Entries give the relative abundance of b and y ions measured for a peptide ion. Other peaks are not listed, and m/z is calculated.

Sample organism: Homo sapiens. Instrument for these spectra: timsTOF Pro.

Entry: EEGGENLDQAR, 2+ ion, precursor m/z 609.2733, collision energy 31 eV
(246.156,0.36) y2
(374.215,0.38) y3
(489.242,0.35) y4
(502.178,0.25) b5
(602.326,1.00) y5
(616.221,0.44) b6
(716.369,0.34) y6
(729.305,0.15) b7
(845.411,0.30) y7
(902.433,0.31) y8
(959.454,0.08) y9

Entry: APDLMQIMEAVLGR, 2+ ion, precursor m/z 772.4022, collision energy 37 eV
(284.124,0.64) b3
(397.208,0.07) b4
(444.293,0.46) y4
(515.330,0.76) y5
(528.249,0.52) b5
(644.373,0.82) y6
(656.307,0.62) b6
(769.391,0.09) b7
(775.413,0.68) y7
(888.497,0.92) y8
(1016.556,1.00) y9
(1029.474,0.35) b9
(1100.511,0.17) b10
(1147.596,0.71) y10
(1260.680,0.62) y11
(1375.707,0.36) y12

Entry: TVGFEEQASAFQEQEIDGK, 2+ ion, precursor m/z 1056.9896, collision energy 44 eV
(534.256,0.40) b5
(561.288,0.17) y5
(689.346,1.00) y6
(791.357,0.54) b7
(818.389,0.17) y7
(862.394,0.45) b8
(946.448,0.43) y8
(949.426,0.52) b9
(1093.516,0.50) y9
(1164.553,0.41) y10
(1322.622,0.67) y12
(1450.681,0.25) y13

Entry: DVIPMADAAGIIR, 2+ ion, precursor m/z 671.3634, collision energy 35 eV
(215.103,0.49) b2
(328.187,0.51) b3
(458.309,0.33) y4
(529.346,0.44) y5
(600.383,0.56) y6
(627.317,0.55) b6
(715.410,0.76) y7
(786.447,0.41) y8
(917.487,0.33) y9
(1014.540,1.00) y10

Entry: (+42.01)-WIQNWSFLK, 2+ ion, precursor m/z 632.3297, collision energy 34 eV
(229.097,1.00) b1
(342.181,0.48) b2
(857.394,0.50) b6
(922.478,0.71) y7
(1035.562,0.49) y8

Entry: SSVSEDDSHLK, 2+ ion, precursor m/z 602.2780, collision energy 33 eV
(484.288,0.92) y4
(599.315,0.97) y5
(714.342,0.85) y6
(843.384,0.85) y7
(930.416,1.00) y8
(1029.485,0.36) y9
(1057.443,0.43) b10

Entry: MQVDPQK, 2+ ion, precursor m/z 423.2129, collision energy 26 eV
(260.106,0.14) b2
(275.171,0.05) y2
(359.175,0.14) b3
(372.224,1.00) y3
(474.202,0.16) b4
(487.251,0.31) y4
(571.254,0.06) b5
(586.320,0.31) y5
(714.378,0.39) y6

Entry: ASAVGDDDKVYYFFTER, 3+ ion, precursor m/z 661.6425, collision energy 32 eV
(552.278,0.47) y4
(626.822,1.00) y9 2+
(699.346,0.45) y5
(827.873,0.53) y13 2+
(859.379,0.17) b9
(862.409,0.23) y6
(877.407,0.58) y14 2+
(912.926,0.22) y15 2+
(956.442,0.69) y16 2+
(958.448,0.37) b10
(1025.473,0.37) y7
(1124.541,0.42) y8

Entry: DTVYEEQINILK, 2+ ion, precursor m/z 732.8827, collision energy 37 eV
(316.150,1.00) b3
(373.281,0.47) y3
(479.214,0.56) b4
(600.408,0.72) y5
(608.256,0.67) b5
(728.466,0.58) y6
(857.509,0.53) y7
(986.552,0.39) y8
(1149.615,0.69) y9